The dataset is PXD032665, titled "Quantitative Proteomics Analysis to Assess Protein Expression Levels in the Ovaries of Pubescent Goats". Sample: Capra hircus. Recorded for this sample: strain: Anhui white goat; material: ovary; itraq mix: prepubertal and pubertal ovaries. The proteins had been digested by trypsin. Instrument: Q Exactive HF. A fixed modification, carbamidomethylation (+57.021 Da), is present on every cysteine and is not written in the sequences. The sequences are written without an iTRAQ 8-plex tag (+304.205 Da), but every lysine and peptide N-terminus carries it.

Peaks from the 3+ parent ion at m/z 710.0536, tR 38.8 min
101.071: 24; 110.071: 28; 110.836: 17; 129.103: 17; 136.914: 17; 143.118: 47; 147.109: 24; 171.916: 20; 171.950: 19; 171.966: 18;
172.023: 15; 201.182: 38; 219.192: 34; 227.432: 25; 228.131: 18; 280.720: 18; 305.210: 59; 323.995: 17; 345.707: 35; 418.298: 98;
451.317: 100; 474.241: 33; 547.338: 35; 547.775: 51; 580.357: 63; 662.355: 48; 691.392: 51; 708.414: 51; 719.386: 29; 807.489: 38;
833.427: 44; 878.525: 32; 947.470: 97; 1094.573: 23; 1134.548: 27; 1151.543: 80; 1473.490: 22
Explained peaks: 451.317 = y_1 +K, 580.357 = y_2 +E, 708.414 = y_3 +Q, 807.489 = y_4 +V, 878.525 = y_5 +A, 418.298 = b_1 +I, 547.338 = b_2 +E, 662.355 = b_3 +D, 719.386 = b_4 +G, 833.427 = b_5 +N, 947.470 = b_6 +N, 1151.543 = b_8 +FG, 691.392 = y_3-NH3, 345.707 = y_3-H2O²⁺, 1134.548 = b_8-NH3, 101.071 = imm(Q), 305.210 = intact tag
Potential peptides:
  IEDGNNFGVAVQEK [secure]
Elemental formula: C79[13C]14H150N24[15N]2O30 | Precursor mass error: -1.5 ppm | Backbone bonds with an ion: 12 of 13 | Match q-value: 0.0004 | Neutral mass: 2127.139 Da